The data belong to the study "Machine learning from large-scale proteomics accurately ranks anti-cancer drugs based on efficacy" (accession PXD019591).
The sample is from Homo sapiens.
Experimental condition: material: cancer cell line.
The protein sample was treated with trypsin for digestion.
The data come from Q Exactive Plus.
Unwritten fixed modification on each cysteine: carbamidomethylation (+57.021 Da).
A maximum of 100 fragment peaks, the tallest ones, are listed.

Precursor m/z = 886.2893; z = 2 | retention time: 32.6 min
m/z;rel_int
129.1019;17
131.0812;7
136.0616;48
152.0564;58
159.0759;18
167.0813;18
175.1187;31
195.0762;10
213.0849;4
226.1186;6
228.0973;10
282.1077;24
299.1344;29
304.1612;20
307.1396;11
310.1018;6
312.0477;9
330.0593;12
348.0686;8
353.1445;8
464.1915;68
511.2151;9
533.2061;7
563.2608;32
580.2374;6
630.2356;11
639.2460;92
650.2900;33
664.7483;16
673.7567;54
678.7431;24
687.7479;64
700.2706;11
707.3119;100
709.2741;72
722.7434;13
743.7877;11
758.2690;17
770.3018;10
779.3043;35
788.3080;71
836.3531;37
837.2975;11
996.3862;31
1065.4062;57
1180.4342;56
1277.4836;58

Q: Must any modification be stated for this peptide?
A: Yes, specifically phosphorylation on S4 and phosphorylation on S7.

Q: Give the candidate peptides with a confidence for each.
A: ASAS(ph)PDS(ph)CEGSVCER - 99%

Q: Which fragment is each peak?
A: 175.1187 y1, 304.1612 y2, 464.1915 y3, 563.2608 y4, 650.2900 y5, 707.3119 y6, 836.3531 y7, 996.3862 y8, 159.0759 b2, 1065.4062 y9-H3PO4, 533.2061 y9-H3PO4^2+, 1180.4342 y10-H3PO4, 1277.4836 y11-H3PO4, 639.2460 y11-H3PO4^2+, 722.7434 y12-H3PO4^2+, 758.2690 y13-H3PO4^2+, 299.1344 b4-H3PO4, 511.2151 b6-H3PO4, 131.0812 a2, 837.2975 parent-H3PO4^2+, 213.0849 internal PD